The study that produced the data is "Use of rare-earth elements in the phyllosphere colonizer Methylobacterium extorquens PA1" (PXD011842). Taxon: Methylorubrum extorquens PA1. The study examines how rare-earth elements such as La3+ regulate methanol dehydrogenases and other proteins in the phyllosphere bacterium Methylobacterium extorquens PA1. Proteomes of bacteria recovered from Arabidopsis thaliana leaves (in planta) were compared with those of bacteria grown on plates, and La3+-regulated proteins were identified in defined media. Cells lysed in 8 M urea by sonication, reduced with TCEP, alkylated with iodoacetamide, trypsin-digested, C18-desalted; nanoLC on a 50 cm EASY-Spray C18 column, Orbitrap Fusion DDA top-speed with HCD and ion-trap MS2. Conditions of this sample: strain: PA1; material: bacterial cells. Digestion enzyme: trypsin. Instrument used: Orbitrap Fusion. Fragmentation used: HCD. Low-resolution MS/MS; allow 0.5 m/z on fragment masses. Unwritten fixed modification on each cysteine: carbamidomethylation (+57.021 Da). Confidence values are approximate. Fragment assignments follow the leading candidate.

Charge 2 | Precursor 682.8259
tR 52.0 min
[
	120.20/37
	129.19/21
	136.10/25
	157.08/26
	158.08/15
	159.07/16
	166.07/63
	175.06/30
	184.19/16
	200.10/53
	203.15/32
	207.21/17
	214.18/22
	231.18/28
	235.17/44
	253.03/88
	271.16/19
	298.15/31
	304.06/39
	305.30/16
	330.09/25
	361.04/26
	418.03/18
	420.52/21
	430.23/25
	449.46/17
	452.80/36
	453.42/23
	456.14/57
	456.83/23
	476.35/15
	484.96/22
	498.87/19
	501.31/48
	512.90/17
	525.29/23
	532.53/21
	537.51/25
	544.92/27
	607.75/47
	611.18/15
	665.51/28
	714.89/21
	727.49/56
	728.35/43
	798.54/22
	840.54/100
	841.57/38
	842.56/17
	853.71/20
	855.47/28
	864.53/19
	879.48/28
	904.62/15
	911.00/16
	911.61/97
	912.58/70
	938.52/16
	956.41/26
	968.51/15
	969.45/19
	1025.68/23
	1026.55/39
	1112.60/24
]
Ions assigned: imm F at 120.20 | a2 at 159.07 | y1 at 166.07 | y2 at 253.03 | b4 at 430.23 | b5 at 501.31 | y6 at 525.29 | b7 at 727.49 | b8 at 840.54 | b8 13C at 841.57 | y9 at 864.53 | b9 at 911.61 | b9 13C at 912.58 | b10 at 968.51 | b11 at 1025.68 | b12 at 1112.60
Peptide call: DASRAPELAGGSSF
Reliability: 0.99
Formula: C57H89N17O22
Calculated monoisotopic mass: 1363.6368 Da
Matched intensity: 38%
Backbone bonds with an ion: 9 of 13
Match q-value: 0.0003